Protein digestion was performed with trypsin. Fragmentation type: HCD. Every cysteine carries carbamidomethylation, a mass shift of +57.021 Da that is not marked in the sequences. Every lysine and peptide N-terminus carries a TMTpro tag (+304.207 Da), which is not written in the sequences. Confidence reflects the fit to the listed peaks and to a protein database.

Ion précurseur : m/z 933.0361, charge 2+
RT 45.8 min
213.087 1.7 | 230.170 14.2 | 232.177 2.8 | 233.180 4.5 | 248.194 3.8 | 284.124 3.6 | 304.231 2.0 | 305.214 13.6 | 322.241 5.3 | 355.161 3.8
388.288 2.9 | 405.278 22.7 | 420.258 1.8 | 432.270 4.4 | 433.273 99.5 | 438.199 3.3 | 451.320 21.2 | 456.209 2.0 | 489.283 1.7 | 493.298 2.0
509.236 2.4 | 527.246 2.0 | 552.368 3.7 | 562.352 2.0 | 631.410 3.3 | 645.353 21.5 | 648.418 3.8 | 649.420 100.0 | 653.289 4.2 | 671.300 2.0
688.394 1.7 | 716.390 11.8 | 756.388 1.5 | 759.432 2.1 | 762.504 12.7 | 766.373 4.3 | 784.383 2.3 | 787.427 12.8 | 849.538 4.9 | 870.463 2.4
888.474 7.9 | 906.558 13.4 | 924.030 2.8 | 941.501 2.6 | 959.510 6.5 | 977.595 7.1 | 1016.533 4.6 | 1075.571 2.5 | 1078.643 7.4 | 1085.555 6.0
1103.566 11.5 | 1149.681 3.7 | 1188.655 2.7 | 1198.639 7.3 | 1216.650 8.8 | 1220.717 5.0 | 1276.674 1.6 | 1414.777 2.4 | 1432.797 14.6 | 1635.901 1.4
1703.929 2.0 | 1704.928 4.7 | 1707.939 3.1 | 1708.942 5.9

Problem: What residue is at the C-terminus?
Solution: Lysine, symbol K.

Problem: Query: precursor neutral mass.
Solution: Mass (neutral) 1864.058 Da, computed as (m/z − 1.00728) × 2.

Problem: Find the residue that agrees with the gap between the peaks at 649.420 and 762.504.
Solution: The observed gap, 113.084, agrees with the residue mass of leucine or isoleucine (L/I), 113.084.

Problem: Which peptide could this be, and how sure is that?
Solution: QPDAATAGSLPTK (0.99)

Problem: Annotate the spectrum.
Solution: int PD (213.087) | int PDA (284.124) | tag ion (305.214) | int PDAA (355.161) | a1 (405.278) | b1 (433.273) | y1 (451.320) | int PDAAT (456.209) | int PDAATA (527.246) | y2 (552.368) | y3-H2O (631.410) | b3 (645.353) | y3 (649.420) | a4 (688.394) | b4 (716.390) | a5 (759.432) | y4 (762.504) | b5 (787.427) | y5 (849.538) | b6-H2O (870.463) | b6 (888.474) | y6 (906.558) | p-H2O 2+ (924.030) | b7-H2O (941.501) | b7 (959.510) | y7 (977.595) | b8 (1016.533) | a9 (1075.571) | y8 (1078.643) | b9-H2O (1085.555) | b9 (1103.566) | y9 (1149.681) | a10 (1188.655) | b10-H2O (1198.639) | b10 (1216.650) | y10 (1220.717) | y12 (1432.797)

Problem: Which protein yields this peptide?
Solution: Atypical kinase COQ8B, mitochondrial (COQ8B, Q96D53, Homo sapiens), residues 524 to 536.

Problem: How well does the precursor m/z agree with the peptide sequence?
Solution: We calculate m/z 933.0348, so the error is +1.4 ppm.